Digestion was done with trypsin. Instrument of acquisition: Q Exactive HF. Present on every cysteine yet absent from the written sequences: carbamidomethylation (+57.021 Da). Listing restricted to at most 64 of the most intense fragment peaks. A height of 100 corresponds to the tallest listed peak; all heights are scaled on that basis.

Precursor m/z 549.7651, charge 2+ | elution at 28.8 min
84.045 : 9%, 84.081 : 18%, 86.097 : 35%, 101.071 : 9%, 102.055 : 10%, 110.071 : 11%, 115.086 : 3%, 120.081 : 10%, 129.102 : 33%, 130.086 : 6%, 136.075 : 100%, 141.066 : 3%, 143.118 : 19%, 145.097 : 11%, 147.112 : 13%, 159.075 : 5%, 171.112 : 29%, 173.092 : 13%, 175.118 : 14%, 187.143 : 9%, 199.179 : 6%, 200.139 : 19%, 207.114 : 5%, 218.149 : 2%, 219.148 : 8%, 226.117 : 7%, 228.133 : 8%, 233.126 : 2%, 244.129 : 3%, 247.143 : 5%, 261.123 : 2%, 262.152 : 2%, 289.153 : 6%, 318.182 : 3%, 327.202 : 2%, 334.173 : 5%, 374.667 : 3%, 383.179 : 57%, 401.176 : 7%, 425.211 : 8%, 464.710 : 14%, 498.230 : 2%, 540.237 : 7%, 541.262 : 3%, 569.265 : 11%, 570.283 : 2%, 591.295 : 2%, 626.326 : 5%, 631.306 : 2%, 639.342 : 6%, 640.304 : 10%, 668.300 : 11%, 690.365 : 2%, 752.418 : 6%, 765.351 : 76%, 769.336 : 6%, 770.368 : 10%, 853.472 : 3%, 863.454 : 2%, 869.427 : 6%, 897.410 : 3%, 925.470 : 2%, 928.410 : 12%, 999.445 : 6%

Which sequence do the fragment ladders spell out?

The precursor's neutral mass is 1097.516 Da, given m/z 549.7651 and charge 2+.

y-ion ladder, read starting at the C-terminus, from H2O plus a proton (19.018):
y1 175.118: +156.100 = R
y2 262.152: +87.034 = S
y3 425.211: +163.059 = Y
y4 540.237: +115.026 = D
y5 668.300: +128.063 = Q
y6 765.351: +97.051 = P
y7 928.410: +163.059 = Y
y8 999.445: +71.035 = A
How far from the last y ion to MH+? 99.08 = V

Here is the b series, read from the N-terminus and starting from a proton (1.007):
b2 171.112: +170.105 = perhaps A + V, or G + L/I (order unknown)
b3 334.173: +163.061 = Y

The peptide matched here is VAYPQDYSR; its mass is calculated as 1097.514 Da.

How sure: 0.99
Marked peaks:
imm Q-NH3: 84.045
imm Q: 101.071
imm Y: 136.075
a2: 143.118
b2: 171.112
y1: 175.118
int. PQ: 226.117
int. YP-CO: 233.126
int. YP: 261.123
y2: 262.152
b3: 334.173
y6-NH3++: 374.667
y6++: 383.179
y3: 425.211
y7++: 464.710
y4: 540.237
y5: 668.300
y6: 765.351
y7: 928.410
y8: 999.445